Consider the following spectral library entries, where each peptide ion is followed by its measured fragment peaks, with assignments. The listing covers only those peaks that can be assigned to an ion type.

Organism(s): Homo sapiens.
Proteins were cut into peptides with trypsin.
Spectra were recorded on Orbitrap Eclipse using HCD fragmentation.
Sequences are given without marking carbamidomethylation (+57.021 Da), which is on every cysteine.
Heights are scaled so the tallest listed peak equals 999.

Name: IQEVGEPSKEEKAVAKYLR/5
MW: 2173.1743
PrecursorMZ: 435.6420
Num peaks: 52
129.102 320 int VG-CO
136.075 42 immonium Y
143.117 55 int AV-CO
157.096 77 int VG
159.076 99 int GE-CO
171.112 35 int AV
175.118 105 y1
185.092 55 int PS
187.071 212 int GE
200.138 38 int KA
216.134 50 int SK
225.123 49 b2-NH3
240.098 33 int QE-H2O
242.149 214 b2
258.107 77 int QE
286.139 50 int EVG
288.202 118 y2
290.184 31 y4++
313.187 40 int PSK
325.703 77 y5++
371.192 169 b3
375.236 70 y6++
410.756 105 y7++
445.597 43 y11+++
445.932 58 y11+++ M+1
451.266 379 y3
474.608 176 y12+++
474.802 47 y8++
499.288 46 a5
506.959 999 y13+++
509.275 32 b5-H2O
527.283 87 b5
530.319 41 y9-H2O++
539.322 65 y9++
568.981 173 y15+++
571.273 43 int PSKEE
579.361 220 y4
594.841 83 y10-H2O++
602.001 48 y16+++
603.845 175 y10++
650.398 439 y5
667.892 195 y11++
699.365 46 int PSKEEK
702.399 34 y12-H2O++
711.408 381 y12++
749.466 222 y6
759.934 277 y13++
820.502 200 y7
852.968 44 y15++
948.595 49 y8
1077.633 37 y9
1206.679 41 y10
Reliability: 0.99

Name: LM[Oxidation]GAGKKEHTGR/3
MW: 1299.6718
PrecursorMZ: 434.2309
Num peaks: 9
110.071 473 immonium H
175.119 199 y1
197.128 288 b2-CH4SO
333.185 154 y3
428.240 329 y7++
520.785 999 y10++
562.305 591 y11-CH4SO++
594.306 353 y11++
599.288 359 y5
Reliability: 0.99